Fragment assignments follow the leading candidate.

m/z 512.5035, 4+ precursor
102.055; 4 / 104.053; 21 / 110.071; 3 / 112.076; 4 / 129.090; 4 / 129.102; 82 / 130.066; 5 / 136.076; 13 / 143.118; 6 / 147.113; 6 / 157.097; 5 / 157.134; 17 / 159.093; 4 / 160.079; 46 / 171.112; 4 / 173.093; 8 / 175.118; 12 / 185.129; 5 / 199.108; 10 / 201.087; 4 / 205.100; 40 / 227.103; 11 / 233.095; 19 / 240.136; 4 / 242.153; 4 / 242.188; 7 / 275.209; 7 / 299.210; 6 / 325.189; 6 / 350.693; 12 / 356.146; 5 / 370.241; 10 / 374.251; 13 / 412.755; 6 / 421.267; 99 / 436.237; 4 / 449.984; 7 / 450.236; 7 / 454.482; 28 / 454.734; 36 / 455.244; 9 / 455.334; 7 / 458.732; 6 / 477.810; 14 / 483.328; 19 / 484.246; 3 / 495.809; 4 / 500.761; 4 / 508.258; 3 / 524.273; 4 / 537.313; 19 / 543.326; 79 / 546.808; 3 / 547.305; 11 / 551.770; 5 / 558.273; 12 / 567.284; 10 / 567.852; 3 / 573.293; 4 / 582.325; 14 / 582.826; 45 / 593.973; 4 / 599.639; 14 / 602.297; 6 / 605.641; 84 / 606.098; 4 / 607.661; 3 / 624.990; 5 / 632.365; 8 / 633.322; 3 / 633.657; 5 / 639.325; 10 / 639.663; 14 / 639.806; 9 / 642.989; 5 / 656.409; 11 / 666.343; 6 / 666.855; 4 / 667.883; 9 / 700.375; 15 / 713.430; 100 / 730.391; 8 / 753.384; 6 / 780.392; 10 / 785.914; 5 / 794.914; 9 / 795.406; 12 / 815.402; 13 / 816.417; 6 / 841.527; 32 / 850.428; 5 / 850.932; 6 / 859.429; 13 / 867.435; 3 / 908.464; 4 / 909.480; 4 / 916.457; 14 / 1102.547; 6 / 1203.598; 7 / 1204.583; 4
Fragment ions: imm(E) 102.055 | imm(M) 104.053 | imm(Y) 136.076 | imm(W) 159.093 | y(1) 175.118 | a(2) 205.100 | b(2) 233.095 | y(5)++ 350.693 | int. PEE 356.146 | y(3) 374.251 | y(14)++++ 454.482 | y(14)++++ 13C 454.734 | y(7)++ 458.732 | prec-NH3++++ 508.258 | y(4) 537.313 | y(8)++ 551.770 | y(13)+++ 573.293 | y(9)++ 602.297 | y(14)+++ 605.641 | y(15)+++ 639.325 | y(15)+++ 13C 639.663 | y(10)++ 666.343 | y(5) 700.375 | y(11)++ 730.391 | y(12)-H2O++ 785.914 | y(12)++ 794.914 | y(6) 815.402 | y(13)-H2O++ 850.428 | y(13)-NH3++ 850.932 | y(13)++ 859.429 | y(7) 916.457 | y(8) 1102.547 | y(9) 1203.598
Likeliest peptide: MTPEEKKTWTDYYAKR [almost certain]
Modifications: none
Chemical formula: C92H139N23O28S
Share of listed intensity explained: 34%
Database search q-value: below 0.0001
Protein: Sulfatase (Amuc_1074, B2UR15)
Organism: Akkermansia muciniphila
Probably mixed in: ALKGLPGTIR, charge 2, m/z 513.33; its peaks: b(2) 185.129 | b(5) 483.328 | y(5) 543.326 | y(6) 656.409 | y(7) 713.430 | y(8) 841.527

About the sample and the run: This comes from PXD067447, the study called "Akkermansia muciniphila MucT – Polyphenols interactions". The sample was obtained from Akkermansia muciniphila ATCC BAA-835. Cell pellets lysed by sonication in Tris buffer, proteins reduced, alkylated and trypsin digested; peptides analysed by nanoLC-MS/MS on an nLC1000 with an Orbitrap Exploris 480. Sample details: strain: MucT (ATCC BAA-835); material: cells; medium: basal medium; treatment: vehicle control; time: 21 h. Enzyme used for proteolysis: trypsin. How were the spectra acquired? On Orbitrap Exploris 480, using HCD.